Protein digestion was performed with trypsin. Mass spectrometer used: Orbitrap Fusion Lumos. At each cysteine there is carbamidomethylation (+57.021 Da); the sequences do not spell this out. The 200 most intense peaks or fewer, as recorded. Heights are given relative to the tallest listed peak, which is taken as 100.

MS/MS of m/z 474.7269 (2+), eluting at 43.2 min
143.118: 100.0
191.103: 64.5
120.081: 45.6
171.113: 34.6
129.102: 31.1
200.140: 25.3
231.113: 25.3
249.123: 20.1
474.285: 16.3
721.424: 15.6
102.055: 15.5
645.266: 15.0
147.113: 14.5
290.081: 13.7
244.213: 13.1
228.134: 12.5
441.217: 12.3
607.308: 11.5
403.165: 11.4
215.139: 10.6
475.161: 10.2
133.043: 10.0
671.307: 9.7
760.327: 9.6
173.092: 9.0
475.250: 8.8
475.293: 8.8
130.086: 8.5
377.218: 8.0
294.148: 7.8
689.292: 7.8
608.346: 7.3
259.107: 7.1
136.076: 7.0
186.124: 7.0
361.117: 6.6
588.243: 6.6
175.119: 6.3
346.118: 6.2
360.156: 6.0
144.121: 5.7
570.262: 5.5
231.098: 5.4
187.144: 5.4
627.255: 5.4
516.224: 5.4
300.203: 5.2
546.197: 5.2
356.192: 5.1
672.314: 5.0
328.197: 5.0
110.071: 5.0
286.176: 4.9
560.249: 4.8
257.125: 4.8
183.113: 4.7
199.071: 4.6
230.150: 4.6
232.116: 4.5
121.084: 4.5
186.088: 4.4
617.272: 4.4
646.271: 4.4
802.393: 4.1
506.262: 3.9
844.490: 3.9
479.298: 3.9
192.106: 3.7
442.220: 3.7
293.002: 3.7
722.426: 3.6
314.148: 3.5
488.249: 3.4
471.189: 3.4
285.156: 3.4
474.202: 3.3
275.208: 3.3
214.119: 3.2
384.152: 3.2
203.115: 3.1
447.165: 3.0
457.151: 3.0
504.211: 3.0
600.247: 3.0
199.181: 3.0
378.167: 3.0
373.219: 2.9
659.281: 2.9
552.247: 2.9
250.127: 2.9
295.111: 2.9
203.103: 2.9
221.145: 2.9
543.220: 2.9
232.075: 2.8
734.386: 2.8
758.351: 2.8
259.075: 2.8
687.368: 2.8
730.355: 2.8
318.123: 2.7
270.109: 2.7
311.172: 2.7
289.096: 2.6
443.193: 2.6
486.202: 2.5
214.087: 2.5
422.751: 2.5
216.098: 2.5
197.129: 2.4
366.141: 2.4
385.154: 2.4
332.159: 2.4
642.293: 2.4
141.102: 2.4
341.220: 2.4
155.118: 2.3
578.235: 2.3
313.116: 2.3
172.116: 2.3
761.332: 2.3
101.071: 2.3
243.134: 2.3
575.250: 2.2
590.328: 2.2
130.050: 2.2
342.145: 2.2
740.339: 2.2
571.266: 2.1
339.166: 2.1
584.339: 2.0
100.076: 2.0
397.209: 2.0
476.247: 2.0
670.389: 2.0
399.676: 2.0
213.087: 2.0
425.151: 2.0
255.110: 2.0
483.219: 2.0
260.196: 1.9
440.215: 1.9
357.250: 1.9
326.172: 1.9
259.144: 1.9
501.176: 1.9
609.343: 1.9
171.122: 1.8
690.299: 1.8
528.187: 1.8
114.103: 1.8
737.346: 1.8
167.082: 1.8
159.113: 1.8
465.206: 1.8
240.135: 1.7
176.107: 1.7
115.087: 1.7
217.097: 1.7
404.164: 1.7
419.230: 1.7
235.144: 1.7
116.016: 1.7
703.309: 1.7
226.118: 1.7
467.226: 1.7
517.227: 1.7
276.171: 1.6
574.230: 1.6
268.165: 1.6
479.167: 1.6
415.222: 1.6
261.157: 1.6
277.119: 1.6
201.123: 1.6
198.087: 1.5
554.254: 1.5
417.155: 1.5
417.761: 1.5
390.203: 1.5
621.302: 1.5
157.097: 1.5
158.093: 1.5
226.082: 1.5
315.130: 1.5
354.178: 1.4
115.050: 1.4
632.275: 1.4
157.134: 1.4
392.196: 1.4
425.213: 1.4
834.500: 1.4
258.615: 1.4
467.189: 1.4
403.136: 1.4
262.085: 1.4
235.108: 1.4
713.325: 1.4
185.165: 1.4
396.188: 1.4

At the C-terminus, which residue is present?
A (alanine).

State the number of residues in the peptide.
It has 10 residues.

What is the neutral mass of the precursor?
947.439 Da, i.e. (m/z − 1.00728) × 2.

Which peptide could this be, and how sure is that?
AVGGACELTA (prob. 99%)

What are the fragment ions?
143.118: a2 | 191.103: y2 | 171.113: b2 | 200.140: a3 | 102.055: E immonium | 645.266: b7 | 228.134: b3 | 403.165: int(CEL) | 133.043: C(cam) immonium | 760.327: y8-H2O | 173.092: y2-H2O | 361.117: int(ACE) | 346.118: int(GGAC) | 144.121: a2 iso1 | 627.255: b7-H2O | 516.224: b6 | 356.192: b5 | 328.197: a5 | 286.176: y3-H2O | 186.088: int(GGA) | 617.272: a7 | 646.271: b7 iso1 | 192.106: y2 iso1 | 285.156: b4 | 474.202: int(ACEL) | 214.119: int(VGG) | 504.211: int(CELT) | 758.351: b8 | 730.355: a8 | 289.096: int(GAC) | 385.154: int(CEL-H2O) | 172.116: b2 iso1 | 761.332: y8-H2O iso1 | 575.250: y5-H2O | 740.339: b8-H2O | 703.309: y7-H2O | 517.227: b6 iso1 | 415.222: y4-H2O
Looks chimeric with: EFTEFM[Oxidation]K (2+, m/z 474.21): 147.113: y1 | 277.119: b2 | 294.148: y2 | 378.167: b3 | 441.217: y3 | 570.262: y4 | 671.307: y5